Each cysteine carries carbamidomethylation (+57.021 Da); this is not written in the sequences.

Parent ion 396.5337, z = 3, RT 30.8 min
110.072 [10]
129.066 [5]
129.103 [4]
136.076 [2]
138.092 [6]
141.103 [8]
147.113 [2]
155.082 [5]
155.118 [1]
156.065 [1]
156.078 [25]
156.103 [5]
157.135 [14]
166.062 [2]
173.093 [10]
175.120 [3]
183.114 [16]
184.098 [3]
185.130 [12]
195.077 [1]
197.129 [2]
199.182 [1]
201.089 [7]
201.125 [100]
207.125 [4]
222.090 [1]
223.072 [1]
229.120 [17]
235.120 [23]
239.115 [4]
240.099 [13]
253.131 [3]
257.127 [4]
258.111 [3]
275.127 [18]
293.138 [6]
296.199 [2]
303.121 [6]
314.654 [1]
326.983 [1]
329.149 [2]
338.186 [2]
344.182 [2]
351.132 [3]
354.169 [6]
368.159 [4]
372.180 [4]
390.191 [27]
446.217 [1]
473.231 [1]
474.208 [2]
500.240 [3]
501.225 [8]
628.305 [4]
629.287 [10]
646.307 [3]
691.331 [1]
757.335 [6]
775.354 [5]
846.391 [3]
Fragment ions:
201.13,a2
390.19,y3
156.08,y1
235.12,internal-PH
275.13,y2-H2O
229.12,b2
157.14,internal-LA-CO
240.10,internal-EQ-H2O
185.13,internal-LA
629.29,y5-NH3
110.07,H immonium
173.09,internal-AE-CO
501.23,y4-NH3
201.09,internal-AE
293.14,y2
757.34,y6-H2O
775.35,y6
372.18,y3-H2O
257.13,internal-QQ
207.13,internal-PH-CO
846.39,y7
500.24,y4-H2O
258.11,internal-EQ
646.31,y5
329.15,internal-AEQ
Candidate: DLLAEQQPHH
P(correct): 99%
Other contenders: none
Mods: none
Chemical formula: C51H78N16O17
Matched intensity: 75%
Protein match: Endonuclease/exonuclease/phosphatase family domain-containing protein 1 (EEPD1, Q7L9B9)
Neutral mass: 1186.579 Da
Residues whose order the peaks leave open: D1-L2

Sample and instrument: The sample derives from Homo sapiens. The peptide ions were fragmented by HCD.